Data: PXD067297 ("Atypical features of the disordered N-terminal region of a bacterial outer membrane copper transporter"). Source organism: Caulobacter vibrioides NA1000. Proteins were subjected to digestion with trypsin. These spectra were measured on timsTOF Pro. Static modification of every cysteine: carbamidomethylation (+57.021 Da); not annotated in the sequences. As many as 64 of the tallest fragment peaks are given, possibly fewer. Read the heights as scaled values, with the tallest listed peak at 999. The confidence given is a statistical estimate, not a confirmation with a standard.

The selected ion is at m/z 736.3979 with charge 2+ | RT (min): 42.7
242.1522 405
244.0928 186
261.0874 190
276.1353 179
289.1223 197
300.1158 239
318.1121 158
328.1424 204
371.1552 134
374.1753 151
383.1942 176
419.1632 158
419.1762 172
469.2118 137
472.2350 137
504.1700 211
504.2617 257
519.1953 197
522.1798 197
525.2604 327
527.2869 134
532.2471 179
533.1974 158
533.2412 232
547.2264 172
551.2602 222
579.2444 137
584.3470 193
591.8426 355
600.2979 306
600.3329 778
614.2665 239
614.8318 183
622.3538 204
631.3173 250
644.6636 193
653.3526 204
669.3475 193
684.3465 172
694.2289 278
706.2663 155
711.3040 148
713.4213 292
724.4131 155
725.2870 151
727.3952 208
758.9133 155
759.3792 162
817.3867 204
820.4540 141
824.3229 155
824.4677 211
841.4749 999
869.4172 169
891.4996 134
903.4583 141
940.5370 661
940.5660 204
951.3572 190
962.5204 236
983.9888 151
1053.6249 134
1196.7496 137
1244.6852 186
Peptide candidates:
1. TGMELVQIKPGEGI - 99%
PTMs: none
Chemical formula: C64H110N16O21S
Backbone bonds with an ion: 7 of 13
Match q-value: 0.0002
From protein: NADH-quinone oxidoreductase subunit J (nuoJ, A0A0H3C9B2)
Residues: 190-203
Taxon: Caulobacter vibrioides
Cleavage: one end was not made by the enzyme
Residues whose order the peaks leave open: T1-M3, P10-I14
Fragment ions:
472.2350 y(5)
600.3329 y(6)
713.4213 y(7)
841.4749 y(8)
940.5370 y(9)
1053.6249 y(10)
591.8426 y(11)++
419.1632 b(4)
532.2471 b(5)
631.3173 b(6)
759.3792 b(7)
824.4677 y(8)-NH3
727.3952 prec-H2O++
244.0928 internal GEG
318.1121 internal GME
374.1753 internal MEL